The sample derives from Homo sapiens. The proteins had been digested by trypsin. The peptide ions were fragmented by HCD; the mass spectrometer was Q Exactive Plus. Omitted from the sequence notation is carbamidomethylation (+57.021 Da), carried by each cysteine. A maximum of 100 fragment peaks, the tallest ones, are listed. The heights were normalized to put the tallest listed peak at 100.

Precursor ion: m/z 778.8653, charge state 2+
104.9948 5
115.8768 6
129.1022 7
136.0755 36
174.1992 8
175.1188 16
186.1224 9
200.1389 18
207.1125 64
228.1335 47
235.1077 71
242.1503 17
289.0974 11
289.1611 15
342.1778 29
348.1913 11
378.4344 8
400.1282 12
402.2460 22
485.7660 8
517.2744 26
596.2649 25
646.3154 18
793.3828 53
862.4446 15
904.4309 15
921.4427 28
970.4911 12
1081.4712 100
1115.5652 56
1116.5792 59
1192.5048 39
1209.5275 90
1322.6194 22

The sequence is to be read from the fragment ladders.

The precursor ion (m/z 778.8653, charge 2+) has a neutral mass of 1555.716 Da.

Starting from water plus a proton (19.018), the y series reads from the C-terminus:
y1 175.1188: +156.1010 = R
y2 289.1611: +114.0423 = N
y3 402.2460: +113.0849 = L/I
y4 517.2744: +115.0284 = D
y5 646.3154: +129.0410 = E
y6 793.3828: +147.0674 = F
y7 921.4427: +128.0599 = Q
y8 1081.4712: +160.0285 = C(+57.02)
y9 1209.5275: +128.0563 = Q
y10 1322.6194: +113.0919 = L/I
Last y ion to whole peptide (MH+): 234.10 = a gap (could be A + Y, or F + S, or H + P, in either order)

b series, reading in from the N-terminus, initial value a proton (1.007):
b2 235.1077: +234.1004 = a gap (could be A + Y, or F + S, or H + P, in either order)
b3 348.1913: +113.0836 = L/I

That gives {234.1004}LQCQFEDLNR; these steps do not settle the rest. I and L are not distinguished.

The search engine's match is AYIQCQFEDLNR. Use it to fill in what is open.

AY accounts for the 234.1004 gap (calc. 234.100).
Total: 1555.709 Da calculated, 1555.716 Da from the precursor.

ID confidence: 99%
Peaks accounted for: 1081.47: y8, 1209.53: y9, 235.11: b2, 207.11: a2, 793.38: y6, 228.13: internal LN, 1192.50: y9-NH3, 136.08: imm. Y, 921.44: y7, 517.27: y4, 596.26: y9-H2O++, 402.25: y3, 1322.62: y10, 200.14: internal LN-CO, 646.32: y5, 242.15: internal IQ, 175.12: y1, 289.16: y2, 348.19: b3, 289.10: internal QC